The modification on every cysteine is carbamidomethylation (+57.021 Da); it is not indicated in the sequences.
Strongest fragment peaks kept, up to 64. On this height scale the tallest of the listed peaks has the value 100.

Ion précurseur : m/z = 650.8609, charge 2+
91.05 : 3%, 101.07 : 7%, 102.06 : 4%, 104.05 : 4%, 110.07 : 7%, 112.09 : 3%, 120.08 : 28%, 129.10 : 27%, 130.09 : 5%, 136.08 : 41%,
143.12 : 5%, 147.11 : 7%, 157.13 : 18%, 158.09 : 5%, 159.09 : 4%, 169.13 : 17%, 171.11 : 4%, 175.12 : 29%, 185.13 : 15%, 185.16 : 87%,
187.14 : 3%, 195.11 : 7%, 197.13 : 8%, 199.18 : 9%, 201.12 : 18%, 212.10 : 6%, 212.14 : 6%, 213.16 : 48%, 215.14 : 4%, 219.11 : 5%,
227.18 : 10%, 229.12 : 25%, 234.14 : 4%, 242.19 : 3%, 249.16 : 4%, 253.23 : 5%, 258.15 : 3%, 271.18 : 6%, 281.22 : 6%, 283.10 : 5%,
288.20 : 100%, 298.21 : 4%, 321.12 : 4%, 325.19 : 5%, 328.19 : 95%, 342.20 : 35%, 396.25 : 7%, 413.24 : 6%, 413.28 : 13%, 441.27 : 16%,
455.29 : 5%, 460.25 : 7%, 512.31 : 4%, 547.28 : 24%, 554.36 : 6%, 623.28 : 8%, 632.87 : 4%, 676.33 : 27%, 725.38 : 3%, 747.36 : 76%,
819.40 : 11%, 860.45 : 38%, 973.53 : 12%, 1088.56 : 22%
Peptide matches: {"VLDLLAESGDLR": "99%"}
Elemental formula: C56H97N15O20; Error: +2.9 ppm; Protein match: 2-amino-3-ketobutyrate coenzyme A ligase (kbl, B6ESA3); Residues: 288-299; Protein's organism: Aliivibrio salmonicida; Precursor neutral mass: 1299.707 Da; Order taken from the database: V1-L2, G9-D10
Assigned peaks: y2 (288.20); b3 (328.19); a2 (185.16); y7 (747.36); b2 (213.16); y8 (860.45); int LDL (342.20); y1 (175.12); y6 (676.33); int LD (229.12); y5 (547.28); y10 (1088.56); int LA-CO (157.13); int LD-CO (201.12); b4 (441.27); int LA (185.13); a4 (413.28); y9 (973.53); int LL (227.18); int LL-CO (199.18); y4 (460.25); int DLLA (413.24); y2-NH3 (271.18); y1-NH3 (158.09); int LDLL (455.29); int LLA (298.21); imm(E) (102.06); imm(R-NH3) (112.09)

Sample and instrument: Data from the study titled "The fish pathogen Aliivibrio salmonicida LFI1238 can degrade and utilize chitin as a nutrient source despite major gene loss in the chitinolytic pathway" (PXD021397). The biological material was derived from Aliivibrio salmonicida LFI1238. Sample details: strain: LFI1238; medium: minimal medium with 1% beta-chitin as sole carbon source; time: mid-exponential phase. enzyme=trypsin. MS2 spectra: HCD, acquired on Q Exactive.